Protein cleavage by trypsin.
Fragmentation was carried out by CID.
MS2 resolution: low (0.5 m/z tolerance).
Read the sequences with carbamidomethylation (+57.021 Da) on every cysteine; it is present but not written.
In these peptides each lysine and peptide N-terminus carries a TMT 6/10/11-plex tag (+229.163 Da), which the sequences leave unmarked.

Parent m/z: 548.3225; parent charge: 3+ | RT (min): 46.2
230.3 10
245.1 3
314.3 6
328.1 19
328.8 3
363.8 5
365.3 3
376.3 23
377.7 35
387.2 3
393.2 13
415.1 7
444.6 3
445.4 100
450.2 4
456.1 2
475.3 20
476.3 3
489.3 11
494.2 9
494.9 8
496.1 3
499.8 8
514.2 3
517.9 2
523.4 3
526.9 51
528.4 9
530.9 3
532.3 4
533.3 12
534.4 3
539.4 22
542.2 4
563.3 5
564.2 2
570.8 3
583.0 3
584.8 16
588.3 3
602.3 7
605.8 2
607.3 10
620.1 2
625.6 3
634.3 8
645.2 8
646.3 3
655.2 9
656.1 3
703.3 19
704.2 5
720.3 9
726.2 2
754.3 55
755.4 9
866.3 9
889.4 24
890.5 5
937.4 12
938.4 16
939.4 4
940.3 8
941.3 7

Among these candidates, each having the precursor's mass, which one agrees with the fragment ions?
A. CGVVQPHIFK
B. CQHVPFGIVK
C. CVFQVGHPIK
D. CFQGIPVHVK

Pick B, CQHVPFGIVK. Matched b and y ions stand at 6 for A, 17 for B, 4 for C and 4 for D.

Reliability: confident, 99%
Identified fragments: {"328.1": "b3^2+", "376.3": "y1", "377.7": "b4^2+", "445.4": "y6^2+", "475.3": "y2", "476.3": "y2 isotope", "494.9": "y7^2+", "499.8": "b6^2+", "528.4": "b7^2+", "563.3": "y8^2+", "584.8": "b8^2+", "588.3": "y3", "634.3": "b9^2+", "645.2": "y4", "646.3": "y4 isotope", "655.2": "b3", "656.1": "b3 isotope", "754.3": "b4", "755.4": "b4 isotope", "889.4": "y6", "890.5": "y6 isotope"}